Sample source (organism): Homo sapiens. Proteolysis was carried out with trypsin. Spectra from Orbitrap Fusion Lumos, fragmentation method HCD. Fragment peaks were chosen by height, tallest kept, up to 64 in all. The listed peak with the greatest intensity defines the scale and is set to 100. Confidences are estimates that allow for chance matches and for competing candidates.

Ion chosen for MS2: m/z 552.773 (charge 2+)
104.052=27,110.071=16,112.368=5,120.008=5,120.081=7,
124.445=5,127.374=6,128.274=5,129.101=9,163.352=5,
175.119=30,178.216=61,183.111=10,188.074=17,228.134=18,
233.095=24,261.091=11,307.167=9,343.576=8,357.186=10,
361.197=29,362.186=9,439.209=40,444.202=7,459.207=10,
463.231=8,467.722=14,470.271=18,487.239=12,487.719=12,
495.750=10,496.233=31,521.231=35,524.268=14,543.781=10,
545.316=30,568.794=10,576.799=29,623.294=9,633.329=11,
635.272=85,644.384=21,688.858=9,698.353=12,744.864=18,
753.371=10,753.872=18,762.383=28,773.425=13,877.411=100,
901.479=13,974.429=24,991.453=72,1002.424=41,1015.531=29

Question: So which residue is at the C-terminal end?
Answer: R = arginine.

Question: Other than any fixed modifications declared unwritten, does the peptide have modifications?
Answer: Yes, a diglycine remnant of ubiquitin on K3 and carbamidomethylation on C5.

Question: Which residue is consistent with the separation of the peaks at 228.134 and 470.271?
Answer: It works out to 242.137, which fits lysine (K) with a diglycine remnant of ubiquitin (residue mass 242.138).

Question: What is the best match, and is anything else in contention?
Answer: INK[+114.0429]NC[+57.0215]WR
Chance of being right: 99%

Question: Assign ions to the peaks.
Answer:
175.12,y1
361.20,y2
521.23,y3
635.27,y4
877.41,y5
439.21,y5++
991.45,y6
496.23,y6++
228.13,b2
470.27,b3
974.43,y6-NH3
487.72,y6-NH3++
357.19,int. NK[+114.0429]

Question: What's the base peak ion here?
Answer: m/z 877.411 is y5: the last 5 residues (KNCWR), charge 1+.

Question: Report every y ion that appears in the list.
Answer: y1, y2, y3, y4, y5 and y6.

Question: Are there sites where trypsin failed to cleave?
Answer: No site was missed.